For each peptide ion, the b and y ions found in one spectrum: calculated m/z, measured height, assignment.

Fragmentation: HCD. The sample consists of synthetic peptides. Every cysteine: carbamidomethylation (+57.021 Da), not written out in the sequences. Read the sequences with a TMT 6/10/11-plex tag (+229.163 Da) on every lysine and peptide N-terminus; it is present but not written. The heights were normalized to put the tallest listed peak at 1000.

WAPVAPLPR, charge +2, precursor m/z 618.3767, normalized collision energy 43
BEGIN PEAKS
175.1190|367 y1
272.1717|500 y2
385.2558|33 y3
416.2495|967 b1
482.3085|333 y4
487.2866|1000 b2
553.3456|150 y5
584.3394|67 b3
652.4141|50 y6
683.4078|433 b4
749.4669|517 y7
754.4449|600 b5
820.5040|350 y8
851.4977|33 b6
964.5817|50 b7
END PEAKS

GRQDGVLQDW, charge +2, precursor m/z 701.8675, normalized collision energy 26
BEGIN PEAKS
205.0972|45 y1
320.1241|45 y2
421.7377|45 b6^2
448.1827|23 y3
478.2798|68 b7^2
542.3090|159 b8^2
561.2667|23 y4
599.8225|1000 b9^2
686.3783|205 b4
717.3566|68 y6
842.4682|45 b6
955.5522|68 b7
1083.6108|45 b8
1198.6378|45 b9
END PEAKS

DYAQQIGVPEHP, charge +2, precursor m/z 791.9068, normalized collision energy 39
BEGIN PEAKS
116.0706|130 y1
253.1295|410 y2
318.1610|60 y6^2
345.1971|590 b1
382.1721|250 y3
479.2249|230 y4
508.2605|430 b2
538.2802|30 y10^2
578.2933|50 y5
579.2976|650 b3
635.3148|10 y6
707.3562|750 b4
835.4147|1000 b5
948.4988|330 b6
1004.5160|30 y9
1005.5203|830 b7
1104.5887|280 b8
1330.6841|40 b10
END PEAKS

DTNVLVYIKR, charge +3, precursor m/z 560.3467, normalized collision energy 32
BEGIN PEAKS
175.1190|500 y1
345.1971|150 b1
404.7657|60 y4^2
454.3000|80 y5^2
510.8420|40 y6^2
617.3976|70 y8^2
645.4609|70 y3
659.3562|780 b4
667.9215|600 y9^2
752.9606|1000 b9^2
772.4402|660 b5
808.5242|240 y4
871.5087|360 b6
907.5927|140 y5
1020.6767|120 y6
1034.5720|130 b7
1147.6560|60 b8
END PEAKS